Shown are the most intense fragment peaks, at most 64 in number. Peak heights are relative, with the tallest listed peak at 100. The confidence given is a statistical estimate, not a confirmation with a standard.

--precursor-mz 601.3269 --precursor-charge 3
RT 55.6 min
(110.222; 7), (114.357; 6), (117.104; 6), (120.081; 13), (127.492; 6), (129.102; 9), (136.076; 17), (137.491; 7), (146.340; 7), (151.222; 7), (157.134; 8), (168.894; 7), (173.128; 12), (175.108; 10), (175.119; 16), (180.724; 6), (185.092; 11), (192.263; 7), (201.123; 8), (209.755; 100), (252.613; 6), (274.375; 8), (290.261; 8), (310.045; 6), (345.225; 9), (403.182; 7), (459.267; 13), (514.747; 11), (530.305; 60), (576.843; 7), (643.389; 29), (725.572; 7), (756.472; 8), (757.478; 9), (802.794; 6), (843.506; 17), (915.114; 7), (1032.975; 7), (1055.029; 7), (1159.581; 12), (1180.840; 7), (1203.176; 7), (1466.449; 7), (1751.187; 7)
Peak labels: 530.305 -> y5, 643.389 -> y6, 843.506 -> y8, 175.119 -> y1, 459.267 -> y4, 1159.581 -> b11, 185.092 -> b2-H2O, 514.747 -> b10-H2O^2+, 175.108 -> a2, 345.225 -> y3, 756.472 -> y7, 403.182 -> b4
Candidate: TTAEKDEALSLIANGLR - 99%
Mods: none; Theoretical neutral mass: 1800.9581 Da; Precursor mass error: +0.4 ppm; Intensity explained: 37%; Backbone bonds with an ion: 8 of 16; From protein: Gamma-glutamyl phosphate reductase (proA, P39821); Protein positions: 22-38; Species: Bacillus subtilis; Measured neutral mass: 1800.959 Da; Order taken from the database: T1-E4, K5-L9, G15-L16

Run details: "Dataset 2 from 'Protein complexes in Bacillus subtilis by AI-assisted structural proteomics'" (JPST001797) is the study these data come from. The biological source of the sample is Bacillus subtilis subsp. subtilis str. 168. Sample details: strain: 168; material: cell debris (insoluble fraction); treatment: in-cell crosslinking with DSSO; fraction: SCX 7, SEC 7. Protein digestion was performed with trypsin. The instrument was Q Exactive HF.